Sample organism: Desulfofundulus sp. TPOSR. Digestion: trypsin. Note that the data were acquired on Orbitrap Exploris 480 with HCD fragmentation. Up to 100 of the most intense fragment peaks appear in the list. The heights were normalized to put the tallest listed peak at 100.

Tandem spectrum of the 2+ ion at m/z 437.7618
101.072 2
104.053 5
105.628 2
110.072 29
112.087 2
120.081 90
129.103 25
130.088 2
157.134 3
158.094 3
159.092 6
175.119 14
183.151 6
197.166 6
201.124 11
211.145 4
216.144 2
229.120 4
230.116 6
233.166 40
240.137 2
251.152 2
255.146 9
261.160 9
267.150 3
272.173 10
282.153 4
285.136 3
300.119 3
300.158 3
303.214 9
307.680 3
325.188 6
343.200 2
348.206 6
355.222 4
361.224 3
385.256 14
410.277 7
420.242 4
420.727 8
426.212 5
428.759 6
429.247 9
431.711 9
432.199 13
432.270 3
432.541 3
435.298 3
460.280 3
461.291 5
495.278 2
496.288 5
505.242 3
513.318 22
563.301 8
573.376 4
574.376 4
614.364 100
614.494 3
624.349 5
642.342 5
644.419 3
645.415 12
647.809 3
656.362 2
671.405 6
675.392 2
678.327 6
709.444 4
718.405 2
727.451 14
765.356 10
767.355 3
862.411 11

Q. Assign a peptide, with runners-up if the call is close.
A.
1) FLTQLPR (prob. 99%)

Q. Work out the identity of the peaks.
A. 614.364 is y5, 120.081 is immonium F, 233.166 is a2, 513.318 is y4, 385.256 is y3, 727.451 is y6, 175.119 is y1, 272.173 is y2, 261.160 is b2, 255.146 is y2-NH3, 429.247 is prec-NH3^2+, 183.151 is internal LP-CO, 325.188 is internal LTQ-H2O, 230.116 is internal TQ, 428.759 is prec-H2O^2+, 496.288 is y4-NH3, 709.444 is y6-H2O, 355.222 is y6-H2O^2+, 211.145 is internal LP, 158.094 is y1-NH3, 101.072 is immonium Q, 112.087 is immonium R-NH3, 343.200 is internal LTQ

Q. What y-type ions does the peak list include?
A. y1, y2, y3, y4, y5 and y6.